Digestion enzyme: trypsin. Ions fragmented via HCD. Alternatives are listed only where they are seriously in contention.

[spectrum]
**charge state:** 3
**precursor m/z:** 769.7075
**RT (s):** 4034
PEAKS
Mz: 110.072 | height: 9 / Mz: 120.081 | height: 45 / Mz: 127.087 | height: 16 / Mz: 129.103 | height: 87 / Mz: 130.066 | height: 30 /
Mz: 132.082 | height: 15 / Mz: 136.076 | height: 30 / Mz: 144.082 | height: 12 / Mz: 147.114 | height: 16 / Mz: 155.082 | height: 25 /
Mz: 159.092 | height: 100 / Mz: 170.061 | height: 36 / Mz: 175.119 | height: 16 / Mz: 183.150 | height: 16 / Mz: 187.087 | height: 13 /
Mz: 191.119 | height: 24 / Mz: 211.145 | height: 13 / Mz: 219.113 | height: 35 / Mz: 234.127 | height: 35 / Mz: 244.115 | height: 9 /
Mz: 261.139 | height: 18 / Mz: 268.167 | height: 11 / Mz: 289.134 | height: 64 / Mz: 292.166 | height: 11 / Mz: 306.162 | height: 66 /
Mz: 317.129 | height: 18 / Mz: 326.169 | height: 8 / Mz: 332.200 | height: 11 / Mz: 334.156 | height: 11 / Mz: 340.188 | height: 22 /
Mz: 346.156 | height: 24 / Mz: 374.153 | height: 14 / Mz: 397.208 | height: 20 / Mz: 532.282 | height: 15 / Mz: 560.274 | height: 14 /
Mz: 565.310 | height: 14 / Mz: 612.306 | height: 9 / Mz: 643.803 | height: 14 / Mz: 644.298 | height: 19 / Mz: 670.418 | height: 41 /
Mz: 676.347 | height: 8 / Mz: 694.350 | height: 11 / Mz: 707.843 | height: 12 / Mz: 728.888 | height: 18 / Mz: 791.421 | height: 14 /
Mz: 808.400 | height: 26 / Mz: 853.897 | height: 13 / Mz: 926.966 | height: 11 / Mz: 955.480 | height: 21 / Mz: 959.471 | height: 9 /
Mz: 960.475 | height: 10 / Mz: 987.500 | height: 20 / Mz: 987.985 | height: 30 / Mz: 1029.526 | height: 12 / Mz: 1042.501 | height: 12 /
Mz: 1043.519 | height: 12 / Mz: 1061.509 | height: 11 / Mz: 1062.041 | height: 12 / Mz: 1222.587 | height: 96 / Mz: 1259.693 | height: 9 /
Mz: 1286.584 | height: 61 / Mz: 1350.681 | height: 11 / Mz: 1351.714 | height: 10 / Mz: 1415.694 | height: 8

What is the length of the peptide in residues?
The peptide has 18 residues.

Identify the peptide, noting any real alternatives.
WFGPLEYKPM(ox)SFNEYLNR - secure

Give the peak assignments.
120.081: immonium F, 136.076: immonium Y, 159.092: immonium W, 175.119: y1, 268.167: int. GPL, 306.162: a2, 334.156: b2, 340.188: int. PLE, 397.208: int. GPLE, 565.310: y4, 643.803: y10^2, 676.347: y5-H2O, 694.350: y5, 707.843: y11^2, 808.400: y6, 853.897: y13^2, 955.480: y7, 1042.501: y8, 1222.587: y10-CH4SO, 1286.584: y10, 1350.681: y11-CH4SO

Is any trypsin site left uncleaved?
None present.

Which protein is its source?
Mitochondrial inner membrane i-AAA protease supercomplex subunit MGR1 (MGR1, P25573), residues 247 to 264.